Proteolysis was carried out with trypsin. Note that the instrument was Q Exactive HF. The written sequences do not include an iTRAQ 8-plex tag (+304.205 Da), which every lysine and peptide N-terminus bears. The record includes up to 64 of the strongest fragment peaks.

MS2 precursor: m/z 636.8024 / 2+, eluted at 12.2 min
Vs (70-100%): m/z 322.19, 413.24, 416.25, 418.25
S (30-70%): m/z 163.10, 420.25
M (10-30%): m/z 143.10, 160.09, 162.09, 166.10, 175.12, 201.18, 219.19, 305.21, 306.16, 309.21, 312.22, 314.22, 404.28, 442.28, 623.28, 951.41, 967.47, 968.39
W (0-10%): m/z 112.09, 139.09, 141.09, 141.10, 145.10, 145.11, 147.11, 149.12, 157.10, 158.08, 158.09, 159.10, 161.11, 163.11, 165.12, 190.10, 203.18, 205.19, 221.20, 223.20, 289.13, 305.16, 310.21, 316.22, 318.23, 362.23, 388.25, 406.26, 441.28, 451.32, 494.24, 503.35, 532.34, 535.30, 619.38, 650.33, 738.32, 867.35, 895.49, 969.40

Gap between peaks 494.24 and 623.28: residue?
A residue mass of 129.04, that of glutamate (E), matches the observed gap of 129.04.

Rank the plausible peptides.
TEDEGDFR, very high, 99%

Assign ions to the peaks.
175.12: y1+
322.19: y2+
494.24: y4+
623.28: y5+
738.32: y6+
867.35: y7+
406.26: b1+
535.30: b2+
650.33: b3+
951.41: b6+
158.09: y1-NH3+
305.16: y2-NH3+
112.09: imm(R-NH3)
305.21: intact tag

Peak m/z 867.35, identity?
It is y7+ at m/z 867.35: the last 7 residues (EDEGDFR), charge 1+.

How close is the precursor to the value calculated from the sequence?
m/z calculated: 636.8041. Resulting error: -2.7 ppm.

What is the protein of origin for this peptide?
Junctional adhesion molecule 3b (A0A3Q1G2N9), residues 308 to 315 (shared; other genes: 2).